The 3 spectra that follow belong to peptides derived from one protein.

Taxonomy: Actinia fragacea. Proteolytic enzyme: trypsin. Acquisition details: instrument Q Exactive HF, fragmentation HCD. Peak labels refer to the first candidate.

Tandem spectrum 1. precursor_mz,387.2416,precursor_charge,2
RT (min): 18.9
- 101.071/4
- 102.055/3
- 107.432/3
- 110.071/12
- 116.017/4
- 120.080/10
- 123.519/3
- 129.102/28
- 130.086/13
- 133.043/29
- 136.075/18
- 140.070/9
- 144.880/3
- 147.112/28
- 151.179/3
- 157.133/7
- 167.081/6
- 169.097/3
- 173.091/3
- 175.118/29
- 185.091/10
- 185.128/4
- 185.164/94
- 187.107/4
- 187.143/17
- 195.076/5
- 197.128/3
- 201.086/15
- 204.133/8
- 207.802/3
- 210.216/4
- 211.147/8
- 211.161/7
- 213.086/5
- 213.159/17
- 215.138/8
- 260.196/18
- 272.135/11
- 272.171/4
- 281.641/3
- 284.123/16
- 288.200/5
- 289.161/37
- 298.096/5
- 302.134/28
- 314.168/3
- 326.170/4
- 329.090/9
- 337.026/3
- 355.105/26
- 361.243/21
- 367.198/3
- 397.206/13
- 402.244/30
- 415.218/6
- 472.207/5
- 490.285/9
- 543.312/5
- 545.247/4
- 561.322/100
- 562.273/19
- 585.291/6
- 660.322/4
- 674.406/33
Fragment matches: 147.112 is y1 | 260.196 is y2 | 361.243 is y3 | 490.285 is y4 | 561.322 is y5 | 674.406 is y6 | 213.159 is b2 | 129.102 is y1-H2O | 130.086 is y1-NH3 | 543.312 is y5-H2O | 185.164 is a2 | 284.123 is internal AET-H2O | 302.134 is internal AET | 314.168 is internal IAE | 415.218 is internal IAET | 102.055 is immonium E
Interpretation: VIAETLK
Reliability: confident, 99%

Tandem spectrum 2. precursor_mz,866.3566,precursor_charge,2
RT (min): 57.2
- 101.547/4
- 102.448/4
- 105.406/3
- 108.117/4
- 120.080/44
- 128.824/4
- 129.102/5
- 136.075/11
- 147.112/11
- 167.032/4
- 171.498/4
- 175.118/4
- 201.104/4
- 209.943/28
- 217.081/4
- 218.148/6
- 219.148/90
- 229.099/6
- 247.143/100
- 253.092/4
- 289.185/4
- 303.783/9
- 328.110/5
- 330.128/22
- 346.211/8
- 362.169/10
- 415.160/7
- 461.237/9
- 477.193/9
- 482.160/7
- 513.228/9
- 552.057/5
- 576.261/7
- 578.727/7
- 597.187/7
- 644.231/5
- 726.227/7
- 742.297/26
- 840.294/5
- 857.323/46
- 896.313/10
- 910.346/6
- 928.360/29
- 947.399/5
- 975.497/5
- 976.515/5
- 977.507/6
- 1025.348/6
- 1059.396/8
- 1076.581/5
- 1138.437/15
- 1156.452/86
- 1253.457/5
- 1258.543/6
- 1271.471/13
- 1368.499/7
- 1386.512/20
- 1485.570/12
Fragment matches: 513.228 is y4 | 742.297 is y7 | 857.323 is y8 | 928.360 is y9 | 1059.396 is y10 | 1156.452 is y11 | 578.727 is y11²⁺ | 1271.471 is y12 | 1386.512 is y13 | 1485.570 is y14 | 247.143 is b2 | 346.211 is b3 | 461.237 is b4 | 576.261 is b5 | 840.294 is y8-NH3 | 910.346 is y9-H2O | 1138.437 is y11-H2O | 1253.457 is y12-H2O | 1368.499 is y13-H2O | 219.148 is a2 | 201.104 is internal PM-CO | 229.099 is internal PM | 253.092 is internal DH | 328.110 is internal DDP | 330.128 is internal VDD | 362.169 is internal FVD | 415.160 is internal DPMA | 477.193 is internal FVDD | 120.080 is immonium F
Interpretation: VFVDDPMAN(+0.98)GGDHDEL
Reliability: confident, 99%

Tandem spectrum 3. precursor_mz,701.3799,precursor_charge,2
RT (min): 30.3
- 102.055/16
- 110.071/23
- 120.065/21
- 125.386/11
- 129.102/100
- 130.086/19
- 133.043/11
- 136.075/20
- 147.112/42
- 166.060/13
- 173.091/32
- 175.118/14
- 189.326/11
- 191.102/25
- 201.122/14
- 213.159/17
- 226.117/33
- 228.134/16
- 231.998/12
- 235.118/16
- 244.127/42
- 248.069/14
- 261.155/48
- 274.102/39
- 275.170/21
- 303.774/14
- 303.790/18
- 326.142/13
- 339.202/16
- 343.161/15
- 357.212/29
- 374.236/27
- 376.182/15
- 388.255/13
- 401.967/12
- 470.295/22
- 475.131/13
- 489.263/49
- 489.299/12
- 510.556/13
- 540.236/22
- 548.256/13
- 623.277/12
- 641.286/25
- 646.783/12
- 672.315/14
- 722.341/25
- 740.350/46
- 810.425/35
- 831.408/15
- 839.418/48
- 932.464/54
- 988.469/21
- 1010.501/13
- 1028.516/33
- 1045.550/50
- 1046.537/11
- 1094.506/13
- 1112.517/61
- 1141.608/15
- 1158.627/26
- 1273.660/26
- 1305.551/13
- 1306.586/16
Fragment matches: 147.112 is y1 | 261.155 is y2 | 374.236 is y3 | 489.263 is y4 | 831.408 is y7 | 932.464 is y8 | 1045.550 is y9 | 1158.627 is y10 | 1273.660 is y11 | 244.127 is b2 | 357.212 is b3 | 470.295 is b4 | 1028.516 is b9 | 1141.608 is b10 | 129.102 is y1-H2O | 130.086 is y1-NH3 | 226.117 is b2-H2O | 339.202 is b3-H2O | 1010.501 is b9-H2O | 343.161 is internal NEV | 102.055 is immonium E
Interpretation: KDIITNEVDLNK
Reliability: confident, 99%

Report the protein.
Reticulocalbin-2-like (LOC116288785, A0A6P8HFX3, Actinia tenebrosa).

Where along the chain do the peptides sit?
KDIITNEVDLNK (147-158), VIAETLK (257-263), VFVDDPMANGGDHDEL (355-370).

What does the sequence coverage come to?
The peptides cover 35 of the 370 residues, i.e. 9%.